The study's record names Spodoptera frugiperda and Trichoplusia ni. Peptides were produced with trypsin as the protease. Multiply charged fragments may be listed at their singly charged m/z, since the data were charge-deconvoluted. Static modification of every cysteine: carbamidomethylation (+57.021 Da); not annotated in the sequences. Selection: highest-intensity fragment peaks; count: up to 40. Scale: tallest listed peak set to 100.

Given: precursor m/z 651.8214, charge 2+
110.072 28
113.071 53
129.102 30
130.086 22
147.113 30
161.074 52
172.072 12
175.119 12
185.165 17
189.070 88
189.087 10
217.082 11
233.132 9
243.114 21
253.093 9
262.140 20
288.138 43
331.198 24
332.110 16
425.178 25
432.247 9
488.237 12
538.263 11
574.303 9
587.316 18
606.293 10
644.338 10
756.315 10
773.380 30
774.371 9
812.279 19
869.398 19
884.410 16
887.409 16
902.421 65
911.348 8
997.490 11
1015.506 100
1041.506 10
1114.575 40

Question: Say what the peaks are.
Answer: 147.113 -> y1 +K | 262.140 -> y2 +D | 488.237 -> y4 +PE | 644.338 -> y5 +R | 773.380 -> y6 +E | 902.421 -> y7 +E | 1015.506 -> y8 +L | 1114.575 -> y9 +V | 189.070 -> b2 +GM | 288.138 -> b3 +V | 1041.506 -> b9 | 129.102 -> y1-H2O | 130.086 -> y1-NH3 | 884.410 -> y7-H2O | 997.490 -> y8-H2O | 161.074 -> a2

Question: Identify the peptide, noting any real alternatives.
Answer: GMVLEERPEDK, 99%

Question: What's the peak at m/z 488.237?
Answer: At m/z 488.237 the ion is y4, which denotes the last 4 residues (PEDK), charge 1+.